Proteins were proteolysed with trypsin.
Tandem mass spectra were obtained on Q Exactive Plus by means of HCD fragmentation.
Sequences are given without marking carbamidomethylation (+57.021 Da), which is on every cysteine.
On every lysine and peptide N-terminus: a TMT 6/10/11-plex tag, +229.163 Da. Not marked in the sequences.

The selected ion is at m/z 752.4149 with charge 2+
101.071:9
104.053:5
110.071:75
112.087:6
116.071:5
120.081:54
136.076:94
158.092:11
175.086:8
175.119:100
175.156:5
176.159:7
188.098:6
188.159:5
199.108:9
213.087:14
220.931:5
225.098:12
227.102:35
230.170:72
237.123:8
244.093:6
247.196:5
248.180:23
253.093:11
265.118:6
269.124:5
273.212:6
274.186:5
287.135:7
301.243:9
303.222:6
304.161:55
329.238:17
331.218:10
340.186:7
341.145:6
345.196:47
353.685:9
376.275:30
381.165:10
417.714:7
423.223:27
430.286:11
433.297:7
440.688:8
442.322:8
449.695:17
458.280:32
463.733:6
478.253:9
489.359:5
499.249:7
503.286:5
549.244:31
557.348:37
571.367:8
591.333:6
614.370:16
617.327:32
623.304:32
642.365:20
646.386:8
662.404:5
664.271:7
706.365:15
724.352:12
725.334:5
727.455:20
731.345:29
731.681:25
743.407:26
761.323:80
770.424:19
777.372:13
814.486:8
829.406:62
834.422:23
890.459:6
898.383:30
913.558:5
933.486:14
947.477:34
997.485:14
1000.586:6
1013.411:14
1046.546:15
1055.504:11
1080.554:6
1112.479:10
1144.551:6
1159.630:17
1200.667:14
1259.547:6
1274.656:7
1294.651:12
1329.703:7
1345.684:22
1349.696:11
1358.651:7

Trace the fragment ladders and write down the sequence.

In neutral form, the 2+ precursor at m/z 752.4149 has a mass of 1502.815 Da.

Series: y; read from: C-terminus; start: water plus a proton (19.018):
y1 175.119: +156.101 = R
y2 304.161: +129.042 = E
y 777.372: +473.211 = residues not identified by this step
y 890.459: +113.087 = L/I
y 947.477: +57.018 = G
y 1046.546: +99.069 = V
y 1159.630: +113.084 = L/I
The whole peptide (MH+) lies 344.19 above the last y ion, matching D with the terminal +229.16

b series, N-terminal residue first, counted from a proton (1.007):
b1 345.196: +344.189 = D with the terminal +229.16
b2 458.280: +113.084 = L/I
b3 557.348: +99.068 = V
b4 614.370: +57.022 = G
b5 727.455: +113.085 = L/I
b6 814.486: +87.031 = S
b7 913.558: +99.072 = V
b8 1000.586: +87.028 = S
b10 1200.667: +200.081 = a mass that would fit A + E
b11 1329.703: +129.036 = E
From the final b ion to the whole peptide (MH+ minus water): 156.11 = R

The steps fix DLVGLSVS[200.081 Da]ER, where a mass stands for residues that they leave open. L is written for L/I.

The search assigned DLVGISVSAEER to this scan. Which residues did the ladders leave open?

200.081 = AE (calculated 200.080)
The whole peptide comes to 1502.814 Da, against 1502.815 measured.

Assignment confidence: high, 99%
Peaks accounted for: 112.087 R-NH3 immonium | 158.092 y(1)-NH3 | 175.119 y(1) | 230.170 whole tag | 287.135 y(2)-NH3 | 304.161 y(2) | 345.196 b(1) | 430.286 a(2) | 458.280 b(2) | 557.348 b(3) | 614.370 b(4) | 727.455 b(5) | 743.407 precursor-H2O(2+) | 777.372 y(7) | 814.486 b(6) | 890.459 y(8) | 913.558 b(7) | 947.477 y(9) | 1000.586 b(8) | 1046.546 y(10) | 1159.630 y(11) | 1200.667 b(10) | 1329.703 b(11)